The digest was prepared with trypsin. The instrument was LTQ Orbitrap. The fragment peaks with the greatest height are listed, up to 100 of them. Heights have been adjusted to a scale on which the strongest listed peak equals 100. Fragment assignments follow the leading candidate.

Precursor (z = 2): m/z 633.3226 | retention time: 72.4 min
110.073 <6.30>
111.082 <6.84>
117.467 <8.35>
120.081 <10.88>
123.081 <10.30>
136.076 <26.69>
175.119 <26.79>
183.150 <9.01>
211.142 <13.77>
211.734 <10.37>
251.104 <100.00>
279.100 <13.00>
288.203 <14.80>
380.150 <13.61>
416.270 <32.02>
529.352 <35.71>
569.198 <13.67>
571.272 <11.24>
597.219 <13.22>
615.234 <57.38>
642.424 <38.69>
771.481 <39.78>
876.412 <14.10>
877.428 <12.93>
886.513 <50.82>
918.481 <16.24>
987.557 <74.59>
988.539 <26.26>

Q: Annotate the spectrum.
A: 136.076 = imm. Y, 175.119 = y1, 251.104 = a2, 279.100 = b2, 288.203 = y2, 380.150 = b3, 416.270 = y3, 529.352 = y4, 642.424 = y5, 771.481 = y6, 886.513 = y7, 987.557 = y8

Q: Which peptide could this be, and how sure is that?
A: DYTDELIQLR
ID confidence: 99%

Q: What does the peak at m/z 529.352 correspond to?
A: The ion y4 gives the peak at m/z 529.352; it corresponds to the last 4 residues (IQLR), charge 1+.